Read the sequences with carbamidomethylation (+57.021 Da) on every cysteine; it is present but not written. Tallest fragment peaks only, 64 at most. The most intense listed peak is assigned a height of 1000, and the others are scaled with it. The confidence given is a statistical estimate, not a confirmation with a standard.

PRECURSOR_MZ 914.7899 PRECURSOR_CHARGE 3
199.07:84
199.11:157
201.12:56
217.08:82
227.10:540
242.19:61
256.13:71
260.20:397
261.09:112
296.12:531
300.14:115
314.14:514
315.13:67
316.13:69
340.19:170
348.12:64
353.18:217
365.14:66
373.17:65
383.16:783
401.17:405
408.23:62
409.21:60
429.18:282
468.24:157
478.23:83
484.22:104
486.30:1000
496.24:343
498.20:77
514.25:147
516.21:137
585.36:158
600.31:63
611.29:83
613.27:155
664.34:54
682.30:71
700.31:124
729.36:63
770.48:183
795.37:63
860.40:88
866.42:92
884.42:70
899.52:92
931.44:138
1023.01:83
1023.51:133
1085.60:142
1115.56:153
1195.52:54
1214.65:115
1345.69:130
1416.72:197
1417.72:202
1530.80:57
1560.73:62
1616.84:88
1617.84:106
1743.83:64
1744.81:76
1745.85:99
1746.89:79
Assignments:
  199.07 int(ES-H2O)
  199.11 int(PE-CO)
  201.12 int(SL)
  217.08 int(ES)
  227.10 int(PE)
  242.19 y2-H2O
  256.13 int(SPA)
  260.20 y2
  261.09 int(ME)
  296.12 b3-H2O
  300.14 int(PAM)
  314.14 b3
  316.13 int(EW)
  340.19 int(PEL)
  348.12 int(MES)
  353.18 int(PSPA)
  373.17 a4
  383.16 b4-H2O
  401.17 b4
  429.18 int(PAME)
  484.22 int(PSPAM)
  486.30 y4
  496.24 b5-H2O
  514.25 b5
  516.21 int(PAMES)
  585.36 y5
  613.27 int(PSPAME)
  664.34 y11-H2O++
  770.48 y7
  866.42 b9
  899.52 y8
  1023.01 y18++
  1023.51 y18++ 13C
  1085.60 y9
  1195.52 b12-H2O
  1214.65 y10
  1345.69 y11
  1416.72 y12
  1417.72 y12 13C
  1616.84 y14
  1617.84 y14 13C
Assignment: SPESLPSPAMESIAMEWEGKVPELK
Reliability: almost certain
Runners-up: nothing close
PTMs: none
Calculated monoisotopic mass: 2741.3292 Da
Bonds covered: 15 of 24
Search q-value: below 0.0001
From protein: Microtubule associated protein 1A (MAP1A, A0ABI7Z5R3)
Residues: 1563-1587
Measured neutral mass: 2741.348 Da
Residues the ladder does not order: S1-E3, P6-S7, P8-A9, M10-E11, S12-I13, G19-K20, P22-E23, L24-K25

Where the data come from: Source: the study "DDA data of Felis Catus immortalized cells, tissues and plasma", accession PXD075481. The sample was prepared from Felis catus. Sample conditions: material: brain tissue; health: healthy. enzyme=trypsin. Instrument: Q Exactive HF (fragmentation by HCD).